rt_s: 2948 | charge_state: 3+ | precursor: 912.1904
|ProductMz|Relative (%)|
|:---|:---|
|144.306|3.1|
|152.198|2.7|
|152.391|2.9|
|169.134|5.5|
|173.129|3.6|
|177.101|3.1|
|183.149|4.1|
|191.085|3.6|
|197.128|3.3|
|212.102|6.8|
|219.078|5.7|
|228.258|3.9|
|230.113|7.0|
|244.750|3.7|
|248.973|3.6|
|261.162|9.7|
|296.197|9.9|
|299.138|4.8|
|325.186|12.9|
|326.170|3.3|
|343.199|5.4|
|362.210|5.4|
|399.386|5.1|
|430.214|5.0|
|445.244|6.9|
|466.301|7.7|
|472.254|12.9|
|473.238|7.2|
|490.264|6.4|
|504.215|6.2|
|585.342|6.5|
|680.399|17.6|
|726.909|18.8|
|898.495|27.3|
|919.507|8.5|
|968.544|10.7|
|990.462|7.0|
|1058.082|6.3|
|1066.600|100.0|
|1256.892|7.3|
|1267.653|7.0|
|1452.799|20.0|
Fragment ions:
m/z 898.495: y9
m/z 1452.799: y14
m/z 726.909: y14++
m/z 968.544: y19++
m/z 1066.600: y21++
m/z 230.113: b2
m/z 343.199: b3
m/z 490.264: b4
m/z 1058.082: y21-NH3++
m/z 212.102: b2-H2O
m/z 325.186: b3-H2O
m/z 326.170: b3-NH3
m/z 472.254: b4-H2O
m/z 473.238: b4-NH3
m/z 585.342: b5-H2O
m/z 169.134: int PV-CO
m/z 197.128: int PV
m/z 261.162: int IF
m/z 296.197: int PVV
m/z 362.210: int TIF
m/z 466.301: int PVVGL
First choice: QTIFLPVVGLVDPDTLKPGDLVGVNK
Confidence: high, 90%
Precursor error: +6.5 ppm; Neutral mass: 2733.549 Da; Residues whose order the peaks leave open: Q1-T2, P6-V7, V8-D12, P13-K17, P18-K26

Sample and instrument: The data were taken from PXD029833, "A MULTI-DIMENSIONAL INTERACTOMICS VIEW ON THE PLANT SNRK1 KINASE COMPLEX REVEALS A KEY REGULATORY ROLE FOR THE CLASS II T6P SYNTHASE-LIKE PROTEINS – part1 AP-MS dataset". Sample organism: Arabidopsis thaliana. The sample was digested using trypsin.